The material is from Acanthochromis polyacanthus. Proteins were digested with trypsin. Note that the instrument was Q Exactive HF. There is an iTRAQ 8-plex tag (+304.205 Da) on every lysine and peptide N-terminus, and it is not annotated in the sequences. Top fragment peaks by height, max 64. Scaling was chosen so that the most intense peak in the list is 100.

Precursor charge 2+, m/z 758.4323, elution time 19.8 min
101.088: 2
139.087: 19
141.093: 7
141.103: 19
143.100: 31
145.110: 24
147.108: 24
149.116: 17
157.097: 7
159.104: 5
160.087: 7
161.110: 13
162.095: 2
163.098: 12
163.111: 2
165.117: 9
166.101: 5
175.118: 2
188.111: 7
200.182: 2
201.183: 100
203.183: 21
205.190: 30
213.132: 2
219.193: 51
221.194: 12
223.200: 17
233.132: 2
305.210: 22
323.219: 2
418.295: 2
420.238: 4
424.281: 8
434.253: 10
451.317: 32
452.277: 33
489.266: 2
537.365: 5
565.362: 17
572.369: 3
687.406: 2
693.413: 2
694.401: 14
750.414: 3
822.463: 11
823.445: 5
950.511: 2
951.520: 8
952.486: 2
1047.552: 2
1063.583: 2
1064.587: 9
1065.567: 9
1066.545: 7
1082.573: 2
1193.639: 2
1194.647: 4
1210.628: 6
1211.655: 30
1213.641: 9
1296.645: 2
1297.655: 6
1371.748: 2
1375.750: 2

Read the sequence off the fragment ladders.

Taking the precursor at m/z 758.4323 with its charge of 2+, we get a neutral mass of 1514.850 Da.

y series read C-terminus first; origin at water plus a proton (19.018):
y1 451.317: +432.299 = K(+304.21)
y3 693.413: +242.096 = a gap (could be N + Q, in either order)
y4 822.463: +129.050 = E
y6 1064.587: +242.124 = a gap (could be E + L/I, in either order)
Remainder from the last y ion to MH+: 451.27 = F with the terminal +304.21

The b ladder begins at 1.007 (a proton) and is read from the N-terminus:
b1 452.277: +451.270 = F with the terminal +304.21
b2 565.362: +113.085 = L/I
b3 694.401: +129.039 = E
b4 823.445: +129.044 = E
b5 951.520: +128.075 = Q
b6 1065.567: +114.047 = N
What remains between the final b ion and the whole peptide (MH+, less water)? 432.28 = K(+304.21)

Peptide match FLEEQNK; calc. mass 1514.855 Da. The masses do not tell L from I, so that choice is not read from the ladders.

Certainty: near certain
Assigned peaks:
y1 451.317
y3 693.413
y4 822.463
y6 1064.587
b1 452.277
b2 565.362
b3 694.401
b4 823.445
b5 951.520
b6 1065.567
b6-H2O 1047.552
a1 424.281
a2 537.365
cleaved tag 305.210